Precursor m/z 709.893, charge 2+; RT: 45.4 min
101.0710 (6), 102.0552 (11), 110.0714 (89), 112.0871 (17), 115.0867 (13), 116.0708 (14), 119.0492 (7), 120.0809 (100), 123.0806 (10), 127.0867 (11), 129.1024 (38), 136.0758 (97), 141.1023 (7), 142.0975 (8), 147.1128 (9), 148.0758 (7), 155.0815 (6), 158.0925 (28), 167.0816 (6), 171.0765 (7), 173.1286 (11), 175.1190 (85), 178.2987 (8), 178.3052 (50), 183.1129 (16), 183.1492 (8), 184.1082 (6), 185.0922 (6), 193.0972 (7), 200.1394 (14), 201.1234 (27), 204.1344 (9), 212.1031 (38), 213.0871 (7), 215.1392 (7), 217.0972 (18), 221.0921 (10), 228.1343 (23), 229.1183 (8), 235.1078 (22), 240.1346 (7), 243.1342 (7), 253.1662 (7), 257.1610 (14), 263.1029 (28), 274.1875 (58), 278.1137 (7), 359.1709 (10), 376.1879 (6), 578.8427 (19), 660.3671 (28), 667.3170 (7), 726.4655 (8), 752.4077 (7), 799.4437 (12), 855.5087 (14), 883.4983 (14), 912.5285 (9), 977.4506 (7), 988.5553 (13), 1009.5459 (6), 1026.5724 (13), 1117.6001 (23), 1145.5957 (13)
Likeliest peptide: FDINLRGSLEVR (good)
Backbone bonds with an ion: 5 of 11; Protein match: Basement membrane-specific heparan sulfate proteoglycan core protein (O3P69_003490, A0AAW0UMJ9); Position in protein: 1122-1133; Neutral mass: 1417.771 Da; Order not shown by the fragments: F1-D2, N4-R6, G7-E10
Ions assigned:
101.0710 6 ?
102.0552 11 Imm-E
110.0714 89 ?
112.0871 17 Imm-R-NH3
115.0867 13 ?
116.0708 14 ?
119.0492 7 ?
120.0809 100 Imm-F
123.0806 10 ?
127.0867 11 ?
129.1024 38 ?
136.0758 97 ?
141.1023 7 ?
142.0975 8 ?
147.1128 9 ?
148.0758 7 ?
155.0815 6 ?
158.0925 28 y_1-NH3
167.0816 6 ?
171.0765 7 ?
173.1286 11 ?
175.1190 85 y_1
178.2987 8 ?
178.3052 50 ?
183.1129 16 ?
183.1492 8 ?
184.1082 6 ?
185.0922 6 ?
193.0972 7 ?
200.1394 14 ?
201.1234 27 ?
204.1344 9 ?
212.1031 38 ?
213.0871 7 ?
215.1392 7 ?
217.0972 18 ?
221.0921 10 ?
228.1343 23 ?
229.1183 8 ?
235.1078 22 a_2
240.1346 7 ?
243.1342 7 ?
253.1662 7 ?
257.1610 14 y_2-NH3
263.1029 28 b_2
274.1875 58 y_2
278.1137 7 ?
359.1709 10 ?
376.1879 6 b_3
578.8427 19 y_10²⁺
660.3671 28 y_6
667.3170 7 ?
726.4655 8 ?
752.4077 7 ?
799.4437 12 y_7-NH3
855.5087 14 ?
883.4983 14 ?
912.5285 9 y_8-NH3
977.4506 7 ?
988.5553 13 ?
1009.5459 6 ?
1026.5724 13 y_9-NH3
1117.6001 23 a_10
1145.5957 13 b_10

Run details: This sample is of Scylla paramamosain origin. Label-free proteomics of mud crab gills to study responses to low (5 ppt) and high (33 ppt) salinity compared with 25 ppt control, after 6 hours and 10 days of exposure. Three individuals per group were sampled. Protease for the digest: trypsin. The instrument in this experiment was Orbitrap Fusion Lumos; ions were fragmented by HCD.